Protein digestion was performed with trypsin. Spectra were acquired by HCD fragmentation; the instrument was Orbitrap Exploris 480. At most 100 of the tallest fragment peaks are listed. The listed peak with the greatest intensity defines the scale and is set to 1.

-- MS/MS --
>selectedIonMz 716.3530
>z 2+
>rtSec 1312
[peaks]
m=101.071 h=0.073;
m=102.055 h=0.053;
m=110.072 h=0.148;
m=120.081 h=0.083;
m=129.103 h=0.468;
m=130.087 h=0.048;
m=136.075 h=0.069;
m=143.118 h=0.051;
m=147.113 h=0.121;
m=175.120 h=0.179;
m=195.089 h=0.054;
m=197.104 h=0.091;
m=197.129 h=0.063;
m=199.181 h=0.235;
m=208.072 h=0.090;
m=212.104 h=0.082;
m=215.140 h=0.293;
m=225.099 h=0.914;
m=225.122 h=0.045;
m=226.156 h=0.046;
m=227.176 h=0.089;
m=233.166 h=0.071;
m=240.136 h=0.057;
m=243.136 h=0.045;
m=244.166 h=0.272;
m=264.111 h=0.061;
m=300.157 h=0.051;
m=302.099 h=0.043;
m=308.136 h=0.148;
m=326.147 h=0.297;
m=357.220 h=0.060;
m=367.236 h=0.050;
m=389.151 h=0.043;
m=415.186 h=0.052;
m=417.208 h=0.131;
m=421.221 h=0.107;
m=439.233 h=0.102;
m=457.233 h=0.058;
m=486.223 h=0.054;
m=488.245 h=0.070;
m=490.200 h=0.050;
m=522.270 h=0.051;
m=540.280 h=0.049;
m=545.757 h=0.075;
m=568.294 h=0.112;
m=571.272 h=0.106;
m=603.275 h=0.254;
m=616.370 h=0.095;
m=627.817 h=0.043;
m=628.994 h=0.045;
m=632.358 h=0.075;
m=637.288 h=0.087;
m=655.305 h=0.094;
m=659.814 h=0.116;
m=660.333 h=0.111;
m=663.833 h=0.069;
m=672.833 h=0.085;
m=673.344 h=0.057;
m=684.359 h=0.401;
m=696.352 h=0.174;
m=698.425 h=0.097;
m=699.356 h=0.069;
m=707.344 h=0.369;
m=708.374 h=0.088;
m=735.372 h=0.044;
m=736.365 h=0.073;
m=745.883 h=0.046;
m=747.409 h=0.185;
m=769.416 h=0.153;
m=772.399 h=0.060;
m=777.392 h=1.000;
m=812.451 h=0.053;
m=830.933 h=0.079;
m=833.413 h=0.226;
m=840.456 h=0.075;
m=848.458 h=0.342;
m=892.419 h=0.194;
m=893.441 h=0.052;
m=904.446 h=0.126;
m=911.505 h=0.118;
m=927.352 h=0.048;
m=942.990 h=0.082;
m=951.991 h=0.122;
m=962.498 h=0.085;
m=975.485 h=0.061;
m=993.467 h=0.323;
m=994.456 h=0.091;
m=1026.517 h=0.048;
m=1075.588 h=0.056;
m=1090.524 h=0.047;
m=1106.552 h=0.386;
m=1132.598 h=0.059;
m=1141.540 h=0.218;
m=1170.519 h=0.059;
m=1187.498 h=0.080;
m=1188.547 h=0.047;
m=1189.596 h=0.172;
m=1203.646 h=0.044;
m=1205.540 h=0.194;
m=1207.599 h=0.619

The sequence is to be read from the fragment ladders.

The precursor at m/z 716.3530 with charge 2+ has a neutral mass of 1430.691 Da.

y series | from C-terminus | start H2O + H+ (19.018):
y1 175.120: +156.102 = R
y3 421.221: +246.101 = possibly M(+15.99) + V
y4 568.294: +147.073 = F
y5 696.352: +128.058 = Q
y6 833.413: +137.061 = H
y7 904.446: +71.033 = A
y8 975.485: +71.039 = A
y9 1090.524: +115.039 = D
y10 1205.540: +115.016 = D
Step from the final y ion to the whole peptide (MH+): 226.16 = possibly L/I + L/I

The b-ion series, read from the N-terminus, with a start of 1.007 (one proton):
b2 227.176: +226.169 = possibly L/I + L/I
b4 457.233: +230.057 = possibly D + D
b? 736.365: +279.132 = unidentified residues

What the steps support is [gap 226.169]DDAAHQF[gap 246.101]R; they leave the rest open.

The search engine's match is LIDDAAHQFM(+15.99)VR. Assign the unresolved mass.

226.169: LI, 226.168 by calculation
246.101: M(+15.99)V, 246.104 by calculation
The peptide's calculated mass is 1430.698 Da.

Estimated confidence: 90%
Assignments: immonium Q at 101.071, immonium H at 110.072, immonium F at 120.081, y(1) at 175.120, a(2) at 199.181, b(2) at 227.176, int(DDA) at 302.099, int(IDDA) at 415.186, y(6)²⁺ at 417.208, y(3) at 421.221, b(4) at 457.233, y(8)²⁺ at 488.245, y(9)²⁺ at 545.757, y(4) at 568.294, y(10)-CH4SO²⁺ at 571.272, y(10)²⁺ at 603.275, y(11)-CH4SO²⁺ at 627.817, y(5)-CH4SO at 632.358, y(11)²⁺ at 659.814, p-CH4SO²⁺ at 684.359, y(5) at 696.352, p-H2O²⁺ at 707.344, a(7) at 708.374, b(7) at 736.365, y(6)-CH4SO at 769.416, y(6) at 833.413, y(7)-CH4SO at 840.456, y(7) at 904.446, y(8) at 975.485, b(9)-NH3 at 994.456, y(9)-CH4SO at 1026.517, y(9) at 1090.524, y(10)-CH4SO at 1141.540, y(10) at 1205.540
Likely co-fragmented peptide: SHTLTDPFTAGER [z=2] - b(2) at 225.099, b(3) at 326.147, b(4) at 439.233, b(5) at 540.280, b(6) at 655.305, y(7) at 777.392, y(8) at 892.419, y(9) at 993.467, y(10) at 1106.552, y(11) at 1207.599